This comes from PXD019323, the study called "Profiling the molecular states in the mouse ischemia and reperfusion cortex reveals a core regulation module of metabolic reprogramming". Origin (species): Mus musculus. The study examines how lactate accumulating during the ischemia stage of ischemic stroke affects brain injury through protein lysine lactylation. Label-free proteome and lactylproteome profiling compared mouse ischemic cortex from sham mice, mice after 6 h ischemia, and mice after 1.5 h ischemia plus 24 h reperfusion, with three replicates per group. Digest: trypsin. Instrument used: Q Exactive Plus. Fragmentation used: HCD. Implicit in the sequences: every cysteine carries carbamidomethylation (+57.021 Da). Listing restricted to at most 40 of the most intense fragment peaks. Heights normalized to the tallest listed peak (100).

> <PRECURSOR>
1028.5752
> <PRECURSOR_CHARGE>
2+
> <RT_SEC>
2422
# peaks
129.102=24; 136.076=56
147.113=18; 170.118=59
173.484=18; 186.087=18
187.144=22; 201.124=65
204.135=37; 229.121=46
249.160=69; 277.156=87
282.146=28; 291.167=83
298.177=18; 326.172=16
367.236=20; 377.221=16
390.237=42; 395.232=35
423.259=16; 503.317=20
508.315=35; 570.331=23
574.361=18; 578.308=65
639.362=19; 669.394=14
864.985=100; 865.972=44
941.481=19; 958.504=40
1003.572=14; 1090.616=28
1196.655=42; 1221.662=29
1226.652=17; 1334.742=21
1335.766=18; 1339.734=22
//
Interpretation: EVVPPSIIMSSQK(hib)ALVSGK
Estimated probability: 85%
Monoisotopic mass: 2055.1286 Da; Share of listed intensity explained: 48%; Bond coverage: 12 of 18; From protein: NADH dehydrogenase [ubiquinone] 1 alpha subcomplex subunit 7 (Ndufa7, Q9Z1P6); Protein positions: 62-80; Taxon: Mus musculus; Measured neutral mass: 2055.136 Da; Order not shown by the fragments: E1-V2, P4-I7, S11-K13
Explained peaks: 129.102 y1-H2O+ | 147.113 y1+ | 201.124 a2+ | 204.135 y2+ | 229.121 b2+ | 282.146 int. PPS | 291.167 y3+ | 298.177 int. PSI | 390.237 y4+ | 395.232 int. PPSI | 503.317 y5+ | 508.315 int. PPSII | 574.361 y6+ | 864.985 y16++ | 1003.572 y9+ | 1090.616 y10+ | 1221.662 y11+ | 1334.742 y12+